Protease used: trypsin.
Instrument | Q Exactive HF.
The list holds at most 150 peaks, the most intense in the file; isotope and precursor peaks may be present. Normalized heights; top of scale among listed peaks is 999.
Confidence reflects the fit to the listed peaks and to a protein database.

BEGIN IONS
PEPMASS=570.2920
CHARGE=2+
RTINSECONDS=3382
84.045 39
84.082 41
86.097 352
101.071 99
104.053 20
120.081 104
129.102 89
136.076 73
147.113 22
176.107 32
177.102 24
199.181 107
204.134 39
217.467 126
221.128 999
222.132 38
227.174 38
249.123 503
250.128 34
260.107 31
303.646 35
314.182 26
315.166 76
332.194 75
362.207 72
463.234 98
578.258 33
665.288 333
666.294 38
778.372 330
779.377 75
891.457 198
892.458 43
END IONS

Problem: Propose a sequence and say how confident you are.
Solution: TFIISDMQGK
P(correct): 99%

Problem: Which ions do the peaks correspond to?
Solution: 84.045 = Imm-Q-NH3, 84.082 = Imm-K-NH3, 86.097 = Imm-L/I, 101.071 = Imm-Q, 104.053 = Imm-M, 120.081 = Imm-F, 129.102 = y1-H2O, 147.113 = y1, 199.181 = int II-CO, 204.134 = y2, 221.128 = a2, 222.132 = a2 13C, 227.174 = int II, 249.123 = b2, 250.128 = b2 13C, 260.107 = int MQ, 314.182 = y3-H2O, 315.166 = y3-NH3, 332.194 = y3, 362.207 = b3, 463.234 = y4, 578.258 = y5, 665.288 = y6, 666.294 = y6 13C, 778.372 = y7, 779.377 = y7 13C, 891.457 = y8, 892.458 = y8 13C

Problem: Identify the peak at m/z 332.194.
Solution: m/z 332.194 represents y3, namely the last 3 residues (QGK), charge 1+.

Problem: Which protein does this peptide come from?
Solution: LURP-one-related family protein (IGS65_004745, A0AAX1K5X8), residues 40 to 49.

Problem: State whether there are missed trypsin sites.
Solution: No, none.

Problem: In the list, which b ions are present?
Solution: b2 and b3.